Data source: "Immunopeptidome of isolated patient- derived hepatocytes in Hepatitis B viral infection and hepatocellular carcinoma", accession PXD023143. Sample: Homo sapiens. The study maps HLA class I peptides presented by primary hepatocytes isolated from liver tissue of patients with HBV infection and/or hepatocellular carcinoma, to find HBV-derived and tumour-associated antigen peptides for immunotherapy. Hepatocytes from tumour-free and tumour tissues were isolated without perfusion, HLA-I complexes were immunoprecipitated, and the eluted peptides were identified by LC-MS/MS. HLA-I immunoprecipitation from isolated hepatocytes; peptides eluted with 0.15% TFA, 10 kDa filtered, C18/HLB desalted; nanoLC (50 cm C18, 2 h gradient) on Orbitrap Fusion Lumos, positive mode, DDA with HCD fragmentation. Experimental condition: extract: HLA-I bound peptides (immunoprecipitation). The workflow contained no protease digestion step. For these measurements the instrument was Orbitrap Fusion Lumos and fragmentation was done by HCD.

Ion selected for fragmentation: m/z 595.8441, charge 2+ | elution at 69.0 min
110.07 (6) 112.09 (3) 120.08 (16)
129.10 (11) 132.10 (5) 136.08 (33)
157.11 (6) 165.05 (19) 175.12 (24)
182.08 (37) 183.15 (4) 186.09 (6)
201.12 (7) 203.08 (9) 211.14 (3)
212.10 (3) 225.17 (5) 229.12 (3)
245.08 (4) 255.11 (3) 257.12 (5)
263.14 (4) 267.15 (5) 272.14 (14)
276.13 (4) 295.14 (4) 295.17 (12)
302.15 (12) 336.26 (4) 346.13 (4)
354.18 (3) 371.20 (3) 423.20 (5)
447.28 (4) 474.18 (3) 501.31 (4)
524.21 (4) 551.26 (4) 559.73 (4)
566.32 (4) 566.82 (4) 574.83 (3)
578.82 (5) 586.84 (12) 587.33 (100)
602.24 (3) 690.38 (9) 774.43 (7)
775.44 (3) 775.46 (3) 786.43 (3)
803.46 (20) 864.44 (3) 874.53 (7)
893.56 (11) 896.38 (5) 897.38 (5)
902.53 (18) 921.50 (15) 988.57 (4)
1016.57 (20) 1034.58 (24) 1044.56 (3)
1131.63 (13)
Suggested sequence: RLFSWLVNR
Assignment confidence: 95%
Chemical formula: C56H87N17O12 | Calculated monoisotopic mass: 1189.6720 Da | Mass error: +1.4 ppm | Intensity explained: 50% | Observed mass: 1189.674 Da | Stretches of unproven order: S4-W5
Peaks accounted for: precursor-NH3^2+ (587.33), y8 (1034.58), y1 (175.12), b6 (803.46), b8 (1016.57), b7 (902.53), imm F (120.08), y7 (921.50), y2-NH3 (272.14), precursor-H2O^2+ (586.84), b5 (690.38), a7 (874.53), y6 (774.43), y1-H2O (157.11), y4 (501.31), b6-NH3 (786.43), y3-NH3 (371.20), imm R-NH3 (112.09)